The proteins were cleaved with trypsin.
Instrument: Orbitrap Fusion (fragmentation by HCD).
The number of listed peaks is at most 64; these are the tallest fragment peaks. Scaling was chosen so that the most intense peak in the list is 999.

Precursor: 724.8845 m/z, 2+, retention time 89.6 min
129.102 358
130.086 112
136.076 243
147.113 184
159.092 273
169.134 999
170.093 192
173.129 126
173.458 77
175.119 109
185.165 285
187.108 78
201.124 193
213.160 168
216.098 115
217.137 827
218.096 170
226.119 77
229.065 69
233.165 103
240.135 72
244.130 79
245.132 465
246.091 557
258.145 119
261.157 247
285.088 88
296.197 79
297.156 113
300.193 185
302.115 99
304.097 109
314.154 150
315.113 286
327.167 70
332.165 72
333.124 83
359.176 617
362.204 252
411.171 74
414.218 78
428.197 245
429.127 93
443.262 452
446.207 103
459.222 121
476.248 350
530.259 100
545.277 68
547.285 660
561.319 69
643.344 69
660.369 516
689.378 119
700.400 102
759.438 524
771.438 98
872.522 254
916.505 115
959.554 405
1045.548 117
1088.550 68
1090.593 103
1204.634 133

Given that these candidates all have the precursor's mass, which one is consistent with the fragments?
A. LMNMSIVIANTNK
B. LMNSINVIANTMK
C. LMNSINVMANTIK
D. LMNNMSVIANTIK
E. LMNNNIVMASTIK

A, which is LMNMSIVIANTNK.

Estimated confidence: very strong
Interpreted peaks: {"129.102": "y1-18", "130.086": "y1-17", "147.113": "y1", "173.129": "int. SI-28", "185.165": "int. IV-28", "201.124": "int. SI", "213.160": "int. IV", "216.098": "int. NT", "217.137": "a2", "218.096": "int. MN-28", "244.130": "y2-17", "245.132": "b2", "246.091": "int. MN", "261.157": "y2", "300.193": "int. SIV", "314.154": "int. MSI-18", "315.113": "int. NMS-18", "332.165": "int. MSI", "333.124": "int. NMS", "359.176": "b3", "362.204": "y3", "446.207": "int. NMSI", "459.222": "y4-17", "476.248": "y4", "530.259": "y5-17", "547.285": "y5", "643.344": "y6-17", "660.369": "y6", "759.438": "y7", "872.522": "y8", "959.554": "y9", "1090.593": "y10", "1204.634": "y11"}